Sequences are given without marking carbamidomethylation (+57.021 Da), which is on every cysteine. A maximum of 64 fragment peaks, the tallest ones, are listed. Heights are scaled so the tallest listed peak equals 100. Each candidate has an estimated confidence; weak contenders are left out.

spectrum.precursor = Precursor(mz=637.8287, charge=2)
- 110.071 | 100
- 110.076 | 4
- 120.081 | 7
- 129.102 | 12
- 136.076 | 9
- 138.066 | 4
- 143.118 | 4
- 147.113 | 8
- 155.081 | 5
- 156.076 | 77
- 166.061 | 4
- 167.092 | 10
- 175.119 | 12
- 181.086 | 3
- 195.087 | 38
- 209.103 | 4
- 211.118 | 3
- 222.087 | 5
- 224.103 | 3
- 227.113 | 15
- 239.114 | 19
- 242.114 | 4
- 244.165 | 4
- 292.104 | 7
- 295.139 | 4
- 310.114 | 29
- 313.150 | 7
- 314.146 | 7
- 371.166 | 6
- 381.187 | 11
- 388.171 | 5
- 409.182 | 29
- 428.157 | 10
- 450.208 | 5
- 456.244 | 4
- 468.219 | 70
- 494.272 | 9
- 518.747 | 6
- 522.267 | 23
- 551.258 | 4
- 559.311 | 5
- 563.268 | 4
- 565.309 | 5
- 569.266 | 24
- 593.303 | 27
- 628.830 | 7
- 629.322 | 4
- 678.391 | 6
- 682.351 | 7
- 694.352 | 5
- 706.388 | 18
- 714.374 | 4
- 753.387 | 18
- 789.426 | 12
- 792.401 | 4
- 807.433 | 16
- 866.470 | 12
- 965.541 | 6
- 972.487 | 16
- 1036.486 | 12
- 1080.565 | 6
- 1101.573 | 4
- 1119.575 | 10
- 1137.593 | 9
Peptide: HGDVIAITPGSAH
Assignment confidence: 99%
PTMs: none | Formula: C55H87N17O18 | Calculated monoisotopic mass: 1273.6415 Da | Error: +1.1 ppm | Intensity explained: 78% | Backbone bonds with an ion: 12 of 12 | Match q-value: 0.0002 | Precursor neutral mass: 1273.643 Da | Order taken from the database: none
Ion assignments: 110.071 -> immonium H, 138.066 -> y1-H2O, 155.081 -> internal PG, 156.076 -> y1, 167.092 -> a2, 195.087 -> b2, 209.103 -> y2-H2O, 224.103 -> internal PGS-H2O, 227.113 -> y2, 242.114 -> internal PGS, 292.104 -> b3-H2O, 310.114 -> b3, 313.150 -> internal PGSA, 314.146 -> y3, 371.166 -> y4, 381.187 -> a4, 409.182 -> b4, 450.208 -> y5-H2O, 468.219 -> y5, 494.272 -> a5, 522.267 -> b5, 551.258 -> y6-H2O, 565.309 -> a6, 569.266 -> y6, 593.303 -> b6, 678.391 -> a7, 682.351 -> y7, 706.388 -> b7, 753.387 -> y8, 789.426 -> b8-H2O, 807.433 -> b8, 866.470 -> y9, 965.541 -> y10, 1080.565 -> y11, 1101.573 -> b12-H2O, 1119.575 -> b12, 1137.593 -> y12

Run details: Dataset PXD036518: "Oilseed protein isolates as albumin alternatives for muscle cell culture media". Sample details: organism: Brassica napus; material: rapeseed protein isolate; extract: alkaline extraction, acid precipitation, soluble at pH 7.2, ultrafiltration 3 kDa. Protein digestion was performed with trypsin. Acquisition: HCD on Orbitrap Exploris 480.